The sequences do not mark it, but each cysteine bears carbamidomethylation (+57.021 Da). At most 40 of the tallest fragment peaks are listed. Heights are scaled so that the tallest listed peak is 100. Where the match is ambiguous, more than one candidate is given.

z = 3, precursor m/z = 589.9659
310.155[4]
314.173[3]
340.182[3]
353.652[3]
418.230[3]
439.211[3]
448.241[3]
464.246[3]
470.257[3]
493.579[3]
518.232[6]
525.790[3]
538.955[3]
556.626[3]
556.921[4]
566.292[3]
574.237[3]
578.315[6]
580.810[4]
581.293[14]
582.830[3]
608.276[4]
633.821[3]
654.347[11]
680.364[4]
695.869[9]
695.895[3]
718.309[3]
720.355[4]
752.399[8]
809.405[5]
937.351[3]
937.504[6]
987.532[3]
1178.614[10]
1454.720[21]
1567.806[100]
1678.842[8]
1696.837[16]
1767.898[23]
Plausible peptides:
1. AEIM[Oxidation]EQIKEVYAEAK	firm
Modifications: oxidation on M4; Elemental formula: C77H126N18O27S; Matched intensity: 71%; Source protein: UPF0335 protein CCNA_03428 (CCNA_03428, B8H4R9); Residues: 35-49; Species: Caulobacter vibrioides; Order taken from the database: E5-Q6, A12-K15
Fragment assignments: {"314.173": "b3", "418.230": "y4", "518.232": "int. IM[Oxidation]EQ", "525.790": "y9++", "566.292": "y14+++", "581.293": "y5", "654.347": "y11++", "680.364": "y6", "718.309": "b6", "809.405": "y7", "937.504": "y8", "1454.720": "y12", "1567.806": "y13", "1678.842": "y14-H2O", "1696.837": "y14", "1767.898": "p"}

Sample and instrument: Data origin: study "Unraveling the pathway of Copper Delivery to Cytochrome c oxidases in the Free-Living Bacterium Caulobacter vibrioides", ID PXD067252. Sample: Caulobacter vibrioides NA1000. The sample: strain: NA1000; material: whole cells. Digested with trypsin. The mass spectrometer used for acquisition was timsTOF Pro.